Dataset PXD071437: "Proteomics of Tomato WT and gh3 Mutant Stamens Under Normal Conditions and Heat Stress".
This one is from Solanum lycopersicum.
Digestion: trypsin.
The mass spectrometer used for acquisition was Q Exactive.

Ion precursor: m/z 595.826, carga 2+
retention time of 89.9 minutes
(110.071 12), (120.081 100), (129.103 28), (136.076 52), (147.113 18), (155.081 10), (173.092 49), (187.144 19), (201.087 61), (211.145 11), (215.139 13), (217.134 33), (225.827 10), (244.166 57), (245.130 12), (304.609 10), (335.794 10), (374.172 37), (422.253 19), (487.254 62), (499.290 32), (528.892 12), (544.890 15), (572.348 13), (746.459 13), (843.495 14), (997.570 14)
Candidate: AEFPFEIIPK, 99%
Molecular formula: C59H87N11O15
Calculated monoisotopic mass: 1189.6383 Da
Matched intensity: 68%
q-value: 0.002
Order not shown by the fragments: A1-E2, P4-I8
Interpreted peaks: 147.113 = y1, 244.166 = y2, 843.495 = y7, 422.253 = y7²⁺, 201.087 = b2, 129.103 = y1-H2O, 173.092 = a2, 211.145 = internal-IP, 217.134 = internal-FP-CO, 245.130 = internal-FP, 374.172 = internal-EFP, 487.254 = internal-PFEI, 120.081 = F immonium